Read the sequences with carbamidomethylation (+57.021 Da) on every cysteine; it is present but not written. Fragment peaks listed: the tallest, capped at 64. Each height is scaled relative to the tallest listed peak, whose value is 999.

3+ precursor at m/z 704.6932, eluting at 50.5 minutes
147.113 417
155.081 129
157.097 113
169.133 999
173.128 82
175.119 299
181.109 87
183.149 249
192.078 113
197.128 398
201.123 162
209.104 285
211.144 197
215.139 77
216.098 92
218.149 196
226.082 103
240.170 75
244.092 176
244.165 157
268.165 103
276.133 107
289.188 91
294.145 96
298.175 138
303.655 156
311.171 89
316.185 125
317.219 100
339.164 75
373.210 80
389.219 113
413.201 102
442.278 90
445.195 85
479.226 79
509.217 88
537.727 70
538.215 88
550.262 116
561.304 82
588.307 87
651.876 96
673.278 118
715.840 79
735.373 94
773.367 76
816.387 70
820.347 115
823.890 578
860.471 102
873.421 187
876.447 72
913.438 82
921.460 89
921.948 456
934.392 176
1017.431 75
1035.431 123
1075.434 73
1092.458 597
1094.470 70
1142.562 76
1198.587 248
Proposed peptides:
  VGIPVTDENGNRLGESANAAK (0.99)
Molecular formula: C87H146N28O33
Precursor mass error: -1.4 ppm
Share of listed intensity explained: 28%
Cleavages seen: 9 of 20
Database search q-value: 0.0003
Protein: Sideroflexin-1 (SFXN1, Q9H9B4)
Residues: 203-223
What each peak is:
147.113 417 y1
155.081 129 none
157.097 113 b2
169.133 999 none
173.128 82 none
175.119 299 none
181.109 87 none
183.149 249 none
192.078 113 none
197.128 398 none
201.123 162 y2-NH3
209.104 285 none
211.144 197 none
215.139 77 none
216.098 92 none
218.149 196 y2
226.082 103 none
240.170 75 none
244.092 176 none
244.165 157 none
268.165 103 int. GIP
276.133 107 none
289.188 91 y3
294.145 96 none
298.175 138 int. PVT
303.655 156 none
311.171 89 none
316.185 125 none
317.219 100 none
339.164 75 none
373.210 80 none
389.219 113 none
413.201 102 int. PVTD
442.278 90 none
445.195 85 int. VTDE
479.226 79 none
509.217 88 none
537.727 70 none
538.215 88 none
550.262 116 none
561.304 82 y6
588.307 87 none
651.876 96 none
673.278 118 none
715.840 79 none
735.373 94 none
773.367 76 y15++
816.387 70 none
820.347 115 none
823.890 578 y16++
860.471 102 none
873.421 187 y17++
876.447 72 none
913.438 82 y18-NH3++
921.460 89 none
921.948 456 y18++
934.392 176 none
1017.431 75 none
1035.431 123 none
1075.434 73 none
1092.458 597 none
1094.470 70 none
1142.562 76 none
1198.587 248 none

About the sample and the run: The study covers Caenorhabditis elegans and Homo sapiens. The peptides come from proteins digested with trypsin. Measured on Q Exactive HF (HCD).